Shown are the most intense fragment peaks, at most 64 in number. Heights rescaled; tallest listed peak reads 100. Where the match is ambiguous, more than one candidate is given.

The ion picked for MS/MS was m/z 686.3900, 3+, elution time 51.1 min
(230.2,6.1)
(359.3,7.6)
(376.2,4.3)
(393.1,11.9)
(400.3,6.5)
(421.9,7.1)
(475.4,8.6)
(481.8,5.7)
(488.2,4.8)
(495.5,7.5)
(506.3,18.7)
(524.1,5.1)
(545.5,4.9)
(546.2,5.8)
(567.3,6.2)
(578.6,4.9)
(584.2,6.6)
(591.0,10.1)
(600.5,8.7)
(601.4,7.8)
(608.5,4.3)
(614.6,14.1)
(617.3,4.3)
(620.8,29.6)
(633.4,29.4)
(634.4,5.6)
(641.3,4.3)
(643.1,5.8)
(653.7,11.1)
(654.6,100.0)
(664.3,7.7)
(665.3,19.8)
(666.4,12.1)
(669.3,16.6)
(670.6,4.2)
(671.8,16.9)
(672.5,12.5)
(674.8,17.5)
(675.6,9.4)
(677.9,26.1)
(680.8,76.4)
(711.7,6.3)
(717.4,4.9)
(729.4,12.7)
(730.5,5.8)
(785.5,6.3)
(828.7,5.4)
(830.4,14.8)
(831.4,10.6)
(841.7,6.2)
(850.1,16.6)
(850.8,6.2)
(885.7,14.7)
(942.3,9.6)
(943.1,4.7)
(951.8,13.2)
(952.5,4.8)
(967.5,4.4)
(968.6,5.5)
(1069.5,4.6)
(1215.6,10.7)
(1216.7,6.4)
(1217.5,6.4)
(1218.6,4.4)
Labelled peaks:
- y3, 359.3
- y4, 488.2
- y6, 729.4
- y7, 830.4
- y8, 967.5
- y10, 1215.6
- y10^2+, 608.5
- y11^2+, 672.5
- b5^2+, 421.9
- b6^2+, 495.5
- b8^2+, 614.6
- b9^2+, 665.3
- b11^2+, 785.5
- b12^2+, 850.1
- b13^2+, 885.7
- b13^3+, 591.0
- b14^2+, 942.3
- y8-H2O^2+, 475.4
- p-H2O^3+, 680.8
- y6 M+1, 730.5
- y10 M+1, 1216.7
First choice: (+229.16)-RNTIQFTHTQIEAIR
Assignment confidence: very likely, 90%
Molecular formula: C87[13C]4H150N27[15N]O26; Calculated monoisotopic mass: 2056.1381 Da; Precursor error: +4.9 ppm; Share of listed intensity explained: 36%; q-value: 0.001; Protein match: RNA helicase aquarius (AQR, O60306); Residues: 797-811; Taxon: Homo sapiens

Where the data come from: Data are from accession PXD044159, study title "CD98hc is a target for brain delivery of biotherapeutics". Sampled organism(s): Homo sapiens. Digestion enzyme: trypsin. MS/MS on Orbitrap Fusion, fragmentation by CID. Fragment masses are of low resolution, good to about 0.5 m/z.